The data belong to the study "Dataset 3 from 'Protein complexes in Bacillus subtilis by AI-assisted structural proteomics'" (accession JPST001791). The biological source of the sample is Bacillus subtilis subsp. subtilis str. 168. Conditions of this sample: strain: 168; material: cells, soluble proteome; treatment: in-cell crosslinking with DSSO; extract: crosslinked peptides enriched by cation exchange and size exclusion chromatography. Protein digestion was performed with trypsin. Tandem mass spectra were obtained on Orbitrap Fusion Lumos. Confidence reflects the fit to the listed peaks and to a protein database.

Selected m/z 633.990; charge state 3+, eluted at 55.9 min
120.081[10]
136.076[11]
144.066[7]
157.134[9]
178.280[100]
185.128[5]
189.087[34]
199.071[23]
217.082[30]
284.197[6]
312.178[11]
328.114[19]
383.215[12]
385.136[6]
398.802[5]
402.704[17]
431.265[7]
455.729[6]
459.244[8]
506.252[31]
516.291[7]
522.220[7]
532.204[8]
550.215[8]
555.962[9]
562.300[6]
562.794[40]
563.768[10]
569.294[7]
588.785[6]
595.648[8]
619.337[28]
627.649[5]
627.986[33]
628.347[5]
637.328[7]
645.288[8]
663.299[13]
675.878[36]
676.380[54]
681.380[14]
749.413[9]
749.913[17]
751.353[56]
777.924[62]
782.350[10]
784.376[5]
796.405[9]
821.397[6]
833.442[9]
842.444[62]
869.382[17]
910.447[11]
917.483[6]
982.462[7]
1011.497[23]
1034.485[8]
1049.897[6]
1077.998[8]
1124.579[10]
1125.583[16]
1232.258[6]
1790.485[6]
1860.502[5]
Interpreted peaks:
mz,ion
312.178,y2 +HR
383.215,y3 +A
681.380,y6 +GQL
796.405,y7 +D
910.447,y8 +N
455.729,y8^2+
1011.497,y9 +T
506.252,y9^2+
1124.579,y10 +L
562.794,y10^2+
619.337,y11^2+ +L
675.878,y12^2+ +L
749.413,y13^2+ +F
777.924,y14^2+ +G
842.444,y15^2+ +E
595.648,y16^3+ +T
217.082,b2 +DT
550.215,b5 +EGF
663.299,b6 +L
833.442,y15-H2O^2+
199.071,b2-H2O
328.114,b3-H2O
385.136,b4-H2O
532.204,b5-H2O
645.288,b6-H2O
189.087,a2
522.220,a5
627.986,p-H2O^3+
157.134,int LA-CO
185.128,int LA
431.265,int GFLL
120.081,imm. F
676.380,y12^2+ isotope
Proposed peptide: DTEGFLLLTNDGQLAHR
Confidence in the match: 99%
Modified residues: none | Elemental formula: C82H130N24O28 | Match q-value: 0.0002 | Protein match: Uncharacterized RNA pseudouridine synthase YtzG (ytzG, O32068) | Location: 105-121